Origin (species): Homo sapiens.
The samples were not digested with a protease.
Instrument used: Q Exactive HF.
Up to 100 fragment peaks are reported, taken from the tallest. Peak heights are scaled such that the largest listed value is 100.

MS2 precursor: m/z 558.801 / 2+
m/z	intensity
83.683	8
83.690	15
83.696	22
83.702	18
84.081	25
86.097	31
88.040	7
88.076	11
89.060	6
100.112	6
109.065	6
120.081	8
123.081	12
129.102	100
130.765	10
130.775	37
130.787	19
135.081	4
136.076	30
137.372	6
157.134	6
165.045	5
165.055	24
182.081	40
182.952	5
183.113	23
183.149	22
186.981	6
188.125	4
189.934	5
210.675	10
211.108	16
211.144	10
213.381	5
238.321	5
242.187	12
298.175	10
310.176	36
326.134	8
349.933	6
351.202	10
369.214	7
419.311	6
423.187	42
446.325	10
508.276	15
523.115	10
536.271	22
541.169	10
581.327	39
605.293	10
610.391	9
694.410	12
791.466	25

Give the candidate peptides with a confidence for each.
- [-17.0265]-QVDPLSALKY (confidence 99%)

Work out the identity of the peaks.
84.081 immonium K-NH3 | 86.097 immonium L/I | 88.040 immonium D | 136.076 immonium Y | 182.081 y1 | 183.113 a2 | 211.108 b2 | 298.175 int PLS | 310.176 y2 | 326.134 b3 | 369.214 int PLSA | 423.187 b4 | 508.276 a5 | 536.271 b5 | 581.327 y5 | 605.293 b6-H2O | 610.391 int PLSALK | 694.410 y6 | 791.466 y7